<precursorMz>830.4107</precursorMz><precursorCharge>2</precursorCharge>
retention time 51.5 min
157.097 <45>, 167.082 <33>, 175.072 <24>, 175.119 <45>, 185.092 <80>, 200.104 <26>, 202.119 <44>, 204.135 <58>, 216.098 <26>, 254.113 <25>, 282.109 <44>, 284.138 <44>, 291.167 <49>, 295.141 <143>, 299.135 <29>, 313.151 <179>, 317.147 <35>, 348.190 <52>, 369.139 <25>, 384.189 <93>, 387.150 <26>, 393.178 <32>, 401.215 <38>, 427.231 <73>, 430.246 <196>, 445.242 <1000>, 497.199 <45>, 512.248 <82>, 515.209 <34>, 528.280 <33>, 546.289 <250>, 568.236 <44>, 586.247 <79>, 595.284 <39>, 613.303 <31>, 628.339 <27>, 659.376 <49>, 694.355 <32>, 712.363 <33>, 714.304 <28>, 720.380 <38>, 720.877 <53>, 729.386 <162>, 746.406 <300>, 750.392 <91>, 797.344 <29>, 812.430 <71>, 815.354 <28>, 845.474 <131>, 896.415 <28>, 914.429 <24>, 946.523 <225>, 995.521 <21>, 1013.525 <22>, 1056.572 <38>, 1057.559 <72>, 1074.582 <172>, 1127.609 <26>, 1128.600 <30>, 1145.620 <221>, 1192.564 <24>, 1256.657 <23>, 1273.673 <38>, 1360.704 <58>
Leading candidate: DSPSQAQTVSLTPGSGK (prob. 99%)
Calculated monoisotopic mass: 1658.8111 Da | Precursor mass error: -2.6 ppm | Bonds covered: 14 of 16 | Protein match: Uncharacterized protein (A0A8R2GBH3) | Protein positions: 1589-1605 | Species: Bombyx mori
Explained peaks:
157.097 <45> "int. SP-CO", 167.082 <33> "int. SP-H2O", 175.072 <24> "a2+", 175.119 <45> "n/a", 185.092 <80> "int. SP", 200.104 <26> "int. QA", 202.119 <44> "n/a", 204.135 <58> "y2+", 216.098 <26> "int. SQ", 254.113 <25> "n/a", 282.109 <44> "b3-H2O+", 284.138 <44> "n/a", 291.167 <49> "y3+", 295.141 <143> "int. PSQ-H2O", 299.135 <29> "int. PGSG", 313.151 <179> "int. PSQ", 317.147 <35> "n/a", 348.190 <52> "y4+", 369.139 <25> "b4-H2O+", 384.189 <93> "int. PSQA", 387.150 <26> "b4+", 393.178 <32> "n/a", 401.215 <38> "n/a", 427.231 <73> "y5-H2O+", 430.246 <196> "n/a", 445.242 <1000> "y5+", 497.199 <45> "b5-H2O+", 512.248 <82> "int. PSQAQ", 515.209 <34> "b5+", 528.280 <33> "y6-H2O+", 546.289 <250> "y6+", 568.236 <44> "b6-H2O+", 586.247 <79> "b6+", 595.284 <39> "n/a", 613.303 <31> "n/a", 628.339 <27> "y13-H2O++", 659.376 <49> "y7+", 694.355 <32> "n/a", 712.363 <33> "n/a", 714.304 <28> "b7+", 720.380 <38> "y15-H2O++", 720.877 <53> "y15-NH3++", 729.386 <162> "y15++", 746.406 <300> "y8+", 750.392 <91> "n/a", 797.344 <29> "b8-H2O+", 812.430 <71> "n/a", 815.354 <28> "b8+", 845.474 <131> "y9+", 896.415 <28> "b9-H2O+", 914.429 <24> "b9+", 946.523 <225> "y10+", 995.521 <21> "n/a", 1013.525 <22> "n/a", 1056.572 <38> "y11-H2O+", 1057.559 <72> "y11-NH3+", 1074.582 <172> "y11+", 1127.609 <26> "y12-H2O+", 1128.600 <30> "y12-NH3+", 1145.620 <221> "y12+", 1192.564 <24> "n/a", 1256.657 <23> "y13-NH3+", 1273.673 <38> "y13+", 1360.704 <58> "y14+"

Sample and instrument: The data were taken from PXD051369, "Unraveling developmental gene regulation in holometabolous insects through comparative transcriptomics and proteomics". The sample is from Bombyx mori. Recorded for this sample: material: whole animal; time: pupa, day 3 post-pupation; stage: pupa. Protease used: trypsin. Note that the data were acquired on Orbitrap Exploris 480 with HCD fragmentation.